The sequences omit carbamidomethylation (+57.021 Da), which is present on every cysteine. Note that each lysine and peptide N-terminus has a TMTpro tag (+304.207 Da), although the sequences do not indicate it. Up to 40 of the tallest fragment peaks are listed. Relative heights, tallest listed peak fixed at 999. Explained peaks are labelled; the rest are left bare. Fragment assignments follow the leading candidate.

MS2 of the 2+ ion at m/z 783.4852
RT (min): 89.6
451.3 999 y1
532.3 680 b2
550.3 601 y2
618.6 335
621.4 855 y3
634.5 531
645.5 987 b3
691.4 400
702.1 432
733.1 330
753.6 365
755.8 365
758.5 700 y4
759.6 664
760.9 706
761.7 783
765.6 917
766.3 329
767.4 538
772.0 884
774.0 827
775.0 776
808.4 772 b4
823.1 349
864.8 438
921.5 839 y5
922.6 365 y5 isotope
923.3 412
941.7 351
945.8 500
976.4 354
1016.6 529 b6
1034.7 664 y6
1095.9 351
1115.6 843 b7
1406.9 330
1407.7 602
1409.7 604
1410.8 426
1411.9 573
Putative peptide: NIIYHAVK
How sure: 0.70
Runners-up: NILYHAVK (prob. 0.30)
Precursor neutral mass: 1564.956 Da

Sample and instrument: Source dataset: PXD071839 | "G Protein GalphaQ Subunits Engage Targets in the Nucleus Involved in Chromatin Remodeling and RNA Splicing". The specimen is from Homo sapiens. Sample details: strain: HEK293A; material: cells; extract: streptavidin pulldown of biotinylated proteins; multiplexed conditions: Galphaq(Q209L)-TurboID, Galphaq(wild type)-TurboID, TurboID-CaaX control. Proteolysis: trypsin. Instrument: Orbitrap Fusion, CID. Expect fragment mass errors of up to 0.5 m/z.